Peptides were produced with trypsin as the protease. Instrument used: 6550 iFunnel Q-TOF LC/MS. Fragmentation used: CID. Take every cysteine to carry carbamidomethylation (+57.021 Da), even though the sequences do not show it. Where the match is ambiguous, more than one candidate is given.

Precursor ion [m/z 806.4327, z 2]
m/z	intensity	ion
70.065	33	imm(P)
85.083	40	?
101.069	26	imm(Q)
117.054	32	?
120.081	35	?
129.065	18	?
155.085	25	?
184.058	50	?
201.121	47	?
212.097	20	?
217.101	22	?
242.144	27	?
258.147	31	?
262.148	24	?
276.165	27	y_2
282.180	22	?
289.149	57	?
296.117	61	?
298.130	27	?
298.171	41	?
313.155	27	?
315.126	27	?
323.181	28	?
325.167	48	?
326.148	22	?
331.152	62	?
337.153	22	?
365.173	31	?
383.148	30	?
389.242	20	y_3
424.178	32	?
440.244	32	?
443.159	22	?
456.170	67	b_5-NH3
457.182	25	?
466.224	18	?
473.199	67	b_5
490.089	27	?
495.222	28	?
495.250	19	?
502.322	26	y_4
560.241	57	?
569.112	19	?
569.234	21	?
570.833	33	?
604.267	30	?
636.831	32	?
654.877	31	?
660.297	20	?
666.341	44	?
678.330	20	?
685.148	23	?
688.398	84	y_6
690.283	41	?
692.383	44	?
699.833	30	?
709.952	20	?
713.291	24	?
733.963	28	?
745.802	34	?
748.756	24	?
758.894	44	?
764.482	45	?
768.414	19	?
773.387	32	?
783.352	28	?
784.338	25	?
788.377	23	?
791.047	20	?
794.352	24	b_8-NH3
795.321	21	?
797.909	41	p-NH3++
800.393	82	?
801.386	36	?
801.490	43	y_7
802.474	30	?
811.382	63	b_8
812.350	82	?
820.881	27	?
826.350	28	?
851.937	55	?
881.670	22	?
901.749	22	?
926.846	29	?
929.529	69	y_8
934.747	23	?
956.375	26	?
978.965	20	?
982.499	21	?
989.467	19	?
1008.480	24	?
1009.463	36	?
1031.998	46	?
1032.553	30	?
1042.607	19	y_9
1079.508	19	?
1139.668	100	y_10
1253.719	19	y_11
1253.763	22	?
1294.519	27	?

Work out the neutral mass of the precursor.
The calculation (m/z − 1.00728) × 2 returns 1610.851 Da.

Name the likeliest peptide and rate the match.
SAAENPLQIGELLTR
Probability correct: 0.90
Alternatives: n/a

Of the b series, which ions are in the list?
b5 and b8.

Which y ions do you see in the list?
y2, y3, y4, y6, y7, y8, y9, y10 and y11.